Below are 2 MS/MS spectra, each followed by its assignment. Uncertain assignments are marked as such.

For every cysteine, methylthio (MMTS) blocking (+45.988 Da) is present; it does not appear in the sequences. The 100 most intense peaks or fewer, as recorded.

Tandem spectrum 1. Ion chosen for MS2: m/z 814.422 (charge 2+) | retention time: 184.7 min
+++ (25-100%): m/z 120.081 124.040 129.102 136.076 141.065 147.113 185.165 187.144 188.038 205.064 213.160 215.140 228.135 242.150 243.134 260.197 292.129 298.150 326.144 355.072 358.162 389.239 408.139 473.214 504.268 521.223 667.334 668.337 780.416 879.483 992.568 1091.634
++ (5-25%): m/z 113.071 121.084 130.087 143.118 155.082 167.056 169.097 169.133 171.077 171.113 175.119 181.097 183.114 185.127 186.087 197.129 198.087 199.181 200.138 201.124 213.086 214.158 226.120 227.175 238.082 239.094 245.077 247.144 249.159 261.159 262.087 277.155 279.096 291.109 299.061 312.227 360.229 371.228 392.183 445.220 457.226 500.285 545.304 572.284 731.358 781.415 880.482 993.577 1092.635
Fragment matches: 147.113 y1+, 260.197 y2+, 389.239 y3+, 504.268 y4+, 667.334 y5+, 780.416 y6+, 879.483 y7+, 992.568 y8+, 1091.634 y9+, 205.064 b2+, 262.087 b3+, 129.102 y1-H2O+, 130.087 y1-NH3+, 371.228 y3-H2O+, 141.065 b2-CH4SO+, 198.087 b3-CH4SO+, 326.144 b5-CH4SO+, 473.214 b6-CH4SO+, 572.284 b7-CH4SO+, 731.358 b8-H2O+, 186.087 int GGA, 312.227 int VLV, 358.162 int DEI, 360.229 int FVL, 392.183 int LYD, 408.139 int YDE, 521.223 int LYDE, 120.081 imm(F), 136.076 imm(Y), 121.084 imm(F) M+1, 668.337 y5+ M+1, 781.415 y6+ M+1, 880.482 y7+ M+1, 993.577 y8+ M+1, 1092.635 y9+ M+1
Interpretation: GM[Oxidation]GGAFVLVLYDEIK (prob. 50%) or GM[Oxidation]GGAFVLVLYDELK (prob. 50%)

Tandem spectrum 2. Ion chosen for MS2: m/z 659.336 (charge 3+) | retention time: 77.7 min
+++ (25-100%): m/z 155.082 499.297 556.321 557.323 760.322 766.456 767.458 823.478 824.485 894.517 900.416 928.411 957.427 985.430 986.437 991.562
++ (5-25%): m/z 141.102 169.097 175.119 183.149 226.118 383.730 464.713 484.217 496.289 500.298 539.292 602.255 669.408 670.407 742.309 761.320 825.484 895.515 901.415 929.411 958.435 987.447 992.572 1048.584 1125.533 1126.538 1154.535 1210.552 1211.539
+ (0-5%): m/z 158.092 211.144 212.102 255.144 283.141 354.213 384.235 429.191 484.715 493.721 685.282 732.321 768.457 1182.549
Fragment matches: 669.408 y7+, 766.456 y8+, 383.730 y8++, 823.478 y9+, 894.517 y10+, 991.562 y11+, 496.289 y11++, 1048.584 y12+, 602.255 b6+, 760.322 b8+, 429.191 b9++, 928.411 b10+, 464.713 b10++, 985.430 b11+, 1210.552 b14+, 685.282 b7-H2O+, 742.309 b8-H2O+, 484.217 b11-H2O++, 732.321 a8+, 900.416 a10+, 957.427 a11+, 1182.549 a14+, 141.102 int PA-CO, 155.082 int GP, 169.097 int PA, 226.118 int GPA, 283.141 int GPAG, 384.235 y8++ M+1, 484.715 b11-H2O++ M+1, 670.407 y7+ M+1, 761.320 b8+ M+1, 767.458 y8+ M+1, 768.457 y8+ M+2, 824.485 y9+ M+1, 825.484 y9+ M+2, 895.515 y10+ M+1, 901.415 a10+ M+1, 929.411 b10+ M+1, 958.435 a11+ M+1, 986.437 b11+ M+1, 987.447 b11+ M+2, 992.572 y11+ M+1, 1211.539 b14+ M+1
Interpretation: SGDRGETGPAGPAGPVGPVGAR[Methyl] (prob. 90%)
Elemental formula: C82H134N28O29 | Cleavages seen: 9 of 21 | Protein match: Collagen alpha-1(I) chain (COL1A1, P02452) | Residues the ladder does not order: S1-E6, T7-G8, V16-R22

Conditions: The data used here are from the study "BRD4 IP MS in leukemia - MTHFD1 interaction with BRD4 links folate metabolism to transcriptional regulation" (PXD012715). Organism: Homo sapiens. Experimental condition: material: nuclear extract of leukemia cells; treatment: IgG control pull-down; extract: BRD4 immunopurification, on-bead digest. Proteins were proteolysed with trypsin. Peptides were fragmented with HCD and the spectra were recorded on Q Exactive.